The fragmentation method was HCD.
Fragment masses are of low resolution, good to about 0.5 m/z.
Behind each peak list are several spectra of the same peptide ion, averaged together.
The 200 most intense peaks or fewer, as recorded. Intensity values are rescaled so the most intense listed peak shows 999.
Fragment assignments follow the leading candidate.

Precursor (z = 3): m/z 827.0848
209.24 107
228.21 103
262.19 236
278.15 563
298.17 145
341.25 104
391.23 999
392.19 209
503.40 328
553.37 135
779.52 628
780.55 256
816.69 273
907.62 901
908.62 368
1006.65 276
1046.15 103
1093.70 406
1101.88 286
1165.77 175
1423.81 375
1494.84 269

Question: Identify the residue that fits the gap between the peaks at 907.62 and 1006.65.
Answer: A gap of 99.03 fits valine (V), residue mass 99.07.

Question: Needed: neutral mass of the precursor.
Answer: 2478.233 Da, found by subtracting 1.00728 from the m/z and multiplying the difference by 3.

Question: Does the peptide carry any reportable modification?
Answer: Yes - carbamidomethylation on C7.

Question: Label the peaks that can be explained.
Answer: 391.23: b(3), 907.62: y(7), 779.52: y(6), 278.15: b(2), 1093.70: y(9), 1423.81: y(12), 908.62: y(7) 13C, 503.40: y(4), 1101.88: y(19) 2+, 1006.65: y(8), 816.69: y(14) 2+, 1494.84: y(13), 780.55: y(6) 13C, 262.19: y(2), 392.19: b(3) 13C

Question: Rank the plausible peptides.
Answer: NYLLLAC[Carbamidomethyl]HASNESVQLYQLSR, probability 0.99

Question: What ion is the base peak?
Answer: You are looking at b(3) at m/z 391.23, which corresponds to the first 3 residues (NYL), charge 1+.

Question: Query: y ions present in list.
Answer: y2, y4, y6, y7, y8, y9, y12, y13, y14 and y19.

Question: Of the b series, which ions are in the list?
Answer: b2 and b3.